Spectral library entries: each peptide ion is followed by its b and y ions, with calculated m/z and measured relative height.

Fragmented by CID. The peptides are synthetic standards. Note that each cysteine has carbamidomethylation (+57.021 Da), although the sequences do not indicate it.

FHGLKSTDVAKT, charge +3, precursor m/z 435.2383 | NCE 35
248.1605	2	y2
285.1346	72	b2
292.1712	2	b5++
317.6740	4	y6++
319.1976	4	y3
335.6872	4	b6++
342.1561	4	b3
361.1900	4	y7++
386.2110	72	b7++
418.2660	100	y4
425.2375	15	y8++
443.7245	7	b8++
455.2401	11	b4
481.7795	4	y9++
493.2587	7	b9++
510.2902	91	y10++
528.7773	20	b10++
533.2930	11	y5
578.8196	15	y11++
583.3351	13	b5
592.8248	37	b11++
634.3406	4	y6
721.3727	7	y7
985.5101	2	b9
1056.5472	7	b10

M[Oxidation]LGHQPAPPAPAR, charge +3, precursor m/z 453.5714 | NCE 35
256.1530	2	y5++
304.6794	100	y6++
376.1814	67	b7++
424.7078	18	b8++
511.2987	15	y5
549.7938	2	y11++
608.3515	52	y6
751.3556	38	b7

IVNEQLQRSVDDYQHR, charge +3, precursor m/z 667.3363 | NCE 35
213.1598	2	b2
302.1535	2	y4++
312.1779	2	y2
327.2027	2	b3
359.6670	3	y5++
417.1805	2	y6++
440.2365	3	y3
456.2453	2	b4
491.2774	3	b8++
510.2307	1	y8++
534.7935	6	b9++
584.3038	3	b5
588.2812	6	y9++
603.2997	26	y4
641.8411	4	b11++
652.3105	12	y10++
697.3879	2	b6
699.3546	2	b12++
708.8525	10	y11++
718.3267	7	y5
772.8818	14	y12++
833.3536	26	y6
837.4031	13	y13++
894.4246	100	y14++
913.4450	2	b15++
932.4221	2	y7
943.9588	12	y15++
1019.4541	3	y8
1068.5796	2	b9
1282.6750	2	b11

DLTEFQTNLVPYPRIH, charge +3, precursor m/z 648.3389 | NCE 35
229.1183	4	b2
261.6610	2	y4++
330.1660	4	b3
391.7190	22	y6++
441.2532	15	y7++
459.2086	3	b4
522.3147	18	y4
554.8167	5	y9++
605.3406	15	y10++
606.2770	6	b5
669.3699	6	y11++
685.3780	2	y5
734.3356	6	b6
742.9041	45	y12++
782.4308	62	y6
807.4254	35	y13++
835.3832	2	b7
857.9492	100	y14++
881.4992	2	y7
894.4700	2	b15++
949.4261	2	b8
1062.5103	10	b9
1161.5786	5	b10